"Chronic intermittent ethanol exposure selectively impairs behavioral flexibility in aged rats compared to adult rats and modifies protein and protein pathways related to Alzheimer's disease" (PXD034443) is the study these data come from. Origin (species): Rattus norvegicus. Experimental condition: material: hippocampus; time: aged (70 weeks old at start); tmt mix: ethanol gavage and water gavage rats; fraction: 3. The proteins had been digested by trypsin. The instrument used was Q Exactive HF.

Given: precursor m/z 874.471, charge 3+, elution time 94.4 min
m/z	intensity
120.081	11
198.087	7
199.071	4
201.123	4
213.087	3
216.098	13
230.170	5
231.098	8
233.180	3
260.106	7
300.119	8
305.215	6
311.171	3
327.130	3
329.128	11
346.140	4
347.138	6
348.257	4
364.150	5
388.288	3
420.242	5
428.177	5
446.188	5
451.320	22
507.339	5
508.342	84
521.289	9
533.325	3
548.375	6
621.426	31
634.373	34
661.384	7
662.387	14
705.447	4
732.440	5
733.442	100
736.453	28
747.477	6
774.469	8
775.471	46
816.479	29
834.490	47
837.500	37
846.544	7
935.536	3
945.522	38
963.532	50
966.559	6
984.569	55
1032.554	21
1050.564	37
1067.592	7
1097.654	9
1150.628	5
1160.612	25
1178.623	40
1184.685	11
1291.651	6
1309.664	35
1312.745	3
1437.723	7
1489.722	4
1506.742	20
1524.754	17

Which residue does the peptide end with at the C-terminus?
K, lysine.

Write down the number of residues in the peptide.
A total of 18 residues.

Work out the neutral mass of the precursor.
Mass (neutral) 2620.391 Da, computed as (m/z − 1.00728) × 3.

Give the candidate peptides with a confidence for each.
(tmtpro)-SELVTESQMQSIFTDIGK(tmtpro), very high, 99%

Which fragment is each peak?
b4: 733.442
y2: 508.342
y6: 984.569
b6: 963.532
b5: 834.490
b8: 1178.623
b6-H2O: 945.522
y5: 837.500
b7: 1050.564
b9: 1309.664
b3: 634.373
y3: 621.426
b5-H2O: 816.479
y4: 736.453
b8-H2O: 1160.612
y1: 451.320
b7-H2O: 1032.554
b11-H2O: 1506.742
b11: 1524.754
internal-SQ: 216.098
internal-SQM-H2O: 329.128
F immonium: 120.081
y8: 1184.685
b2: 521.289
y7: 1097.654
internal-TE: 231.098
internal-SQ-H2O: 198.087
b10: 1437.723
internal-QM: 260.106
y6-H2O: 966.559
b9-H2O: 1291.651
internal-SQM: 347.138
intact tag: 305.215
internal-TESQ: 446.188
a8: 1150.628
internal-FTD: 364.150
internal-FTD-H2O: 346.140
internal-VT: 201.123
a4: 705.447
y9: 1312.745
a6: 935.536
internal-TE-H2O: 213.087

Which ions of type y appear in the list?
y1, y2, y3, y4, y5, y6, y7, y8 and y9.

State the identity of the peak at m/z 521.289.
m/z 521.289: b2, the first 2 residues (SE), charge 1+.

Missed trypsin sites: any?
None.

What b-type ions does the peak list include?
b2, b3, b4, b5, b6, b7, b8, b9, b10 and b11.